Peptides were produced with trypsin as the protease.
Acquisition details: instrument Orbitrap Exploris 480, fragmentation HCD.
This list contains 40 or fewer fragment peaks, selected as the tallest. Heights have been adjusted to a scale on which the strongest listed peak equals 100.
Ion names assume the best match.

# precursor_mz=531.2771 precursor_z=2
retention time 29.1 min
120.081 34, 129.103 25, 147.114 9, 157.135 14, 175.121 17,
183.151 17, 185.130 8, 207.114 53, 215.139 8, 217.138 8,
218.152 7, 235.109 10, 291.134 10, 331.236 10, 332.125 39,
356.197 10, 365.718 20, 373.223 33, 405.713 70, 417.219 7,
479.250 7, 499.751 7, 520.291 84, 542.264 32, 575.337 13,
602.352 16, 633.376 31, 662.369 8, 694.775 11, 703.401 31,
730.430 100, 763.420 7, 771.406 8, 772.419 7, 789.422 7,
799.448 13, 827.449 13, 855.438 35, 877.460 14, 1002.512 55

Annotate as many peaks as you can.
730.430: y6
520.291: y4
405.713: y7-NH3^2+
207.114: a2
332.125: b3
120.081: immonium F
373.223: y3
542.264: b5
633.376: y5
365.718: y6^2+
175.121: y1
827.449: y7
356.197: y3-NH3
235.109: b2
479.250: y8-NH3^2+

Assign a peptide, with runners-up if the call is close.
- SFN[-17.0265]PLFPTR (0.90)

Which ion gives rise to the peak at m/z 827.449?
The ion y7 accounts for m/z 827.449: the last 7 residues (NPLFPTR), charge 1+.

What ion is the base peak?
The peak at m/z 730.430 belongs to y6, i.e. the last 6 residues (PLFPTR), charge 1+.

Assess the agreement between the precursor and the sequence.
The theoretical m/z is 531.2744, which gives an error of +5.1 ppm.

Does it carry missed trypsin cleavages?
Zero missed sites.